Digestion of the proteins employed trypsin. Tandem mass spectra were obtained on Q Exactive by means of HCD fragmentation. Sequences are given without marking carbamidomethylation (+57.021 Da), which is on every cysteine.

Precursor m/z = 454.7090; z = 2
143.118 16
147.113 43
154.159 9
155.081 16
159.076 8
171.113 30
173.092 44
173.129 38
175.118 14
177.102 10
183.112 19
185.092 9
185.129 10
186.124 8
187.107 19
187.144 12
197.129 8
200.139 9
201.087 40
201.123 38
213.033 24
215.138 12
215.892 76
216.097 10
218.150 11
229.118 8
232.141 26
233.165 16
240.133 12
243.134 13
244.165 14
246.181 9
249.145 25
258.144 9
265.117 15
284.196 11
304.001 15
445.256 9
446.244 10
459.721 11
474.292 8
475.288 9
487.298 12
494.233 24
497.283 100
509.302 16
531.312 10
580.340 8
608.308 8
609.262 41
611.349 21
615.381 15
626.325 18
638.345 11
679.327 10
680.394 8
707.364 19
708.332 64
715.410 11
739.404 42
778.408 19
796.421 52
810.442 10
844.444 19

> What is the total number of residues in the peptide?
Number of residues: 8.

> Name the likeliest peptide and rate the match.
AEVDFDGR [98%]

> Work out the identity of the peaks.
* 173.092 = a2
* 175.118 = y1
* 201.087 = b2
* 232.141 = y2
* 494.233 = y4
* 609.262 = y5
* 708.332 = y6
Further peaks fit a co-eluting peptide: VAIEPGAPR [z=2] - b2 171.113, b3 284.196, y5 497.283, y6 626.325, y7 739.404, y8 810.442